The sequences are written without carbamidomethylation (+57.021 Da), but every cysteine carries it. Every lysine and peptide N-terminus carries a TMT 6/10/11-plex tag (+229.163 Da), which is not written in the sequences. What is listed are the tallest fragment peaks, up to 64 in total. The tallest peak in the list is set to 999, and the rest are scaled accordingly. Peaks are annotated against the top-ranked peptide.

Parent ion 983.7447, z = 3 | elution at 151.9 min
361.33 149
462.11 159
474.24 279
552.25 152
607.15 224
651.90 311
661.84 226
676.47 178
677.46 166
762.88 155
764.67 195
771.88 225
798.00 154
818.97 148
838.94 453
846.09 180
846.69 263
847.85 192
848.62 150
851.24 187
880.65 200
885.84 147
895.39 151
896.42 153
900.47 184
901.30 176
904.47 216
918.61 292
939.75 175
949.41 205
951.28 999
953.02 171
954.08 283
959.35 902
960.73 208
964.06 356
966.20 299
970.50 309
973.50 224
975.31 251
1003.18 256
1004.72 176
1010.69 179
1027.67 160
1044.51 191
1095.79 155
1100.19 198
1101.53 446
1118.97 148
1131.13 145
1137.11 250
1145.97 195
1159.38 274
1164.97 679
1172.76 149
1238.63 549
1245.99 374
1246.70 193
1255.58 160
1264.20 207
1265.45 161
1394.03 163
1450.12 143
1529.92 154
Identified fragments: {"361.33": "y3", "474.24": "y4", "973.50": "y8", "1044.51": "y9", "1255.58": "b9", "1238.63": "b20++", "838.94": "y15-H2O++", "964.06": "y18-H3PO4++", "904.47": "b15-H3PO4++", "1245.99": "b21-H3PO4++", "951.28": "prec-H3PO4+++"}
Peptide call: DS[Phospho]DQVAQSDGEES[Phospho]PAAEEQLLGER
Estimated confidence: fair
Other contenders: DSDQVAQS[Phospho]DGEES[Phospho]PAAEEQLLGER [speculative]
The peaks do not settle the modification site.
Taxon: Mus musculus; Precursor neutral mass: 2948.212 Da

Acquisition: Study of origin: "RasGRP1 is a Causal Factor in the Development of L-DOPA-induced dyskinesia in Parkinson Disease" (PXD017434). Organism(s): Mus musculus. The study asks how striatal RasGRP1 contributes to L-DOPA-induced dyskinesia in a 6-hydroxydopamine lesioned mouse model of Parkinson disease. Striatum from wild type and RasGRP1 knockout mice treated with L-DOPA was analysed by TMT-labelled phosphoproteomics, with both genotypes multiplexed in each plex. Recorded for this sample: material: striatum; treatment: L-DOPA; extract: phosphopeptide enrichment (Fe-NTA). Proteins were subjected to digestion with trypsin. Fragmentation: CID; instrument: Orbitrap Fusion. Low-resolution MS/MS; allow 0.5 m/z on fragment masses.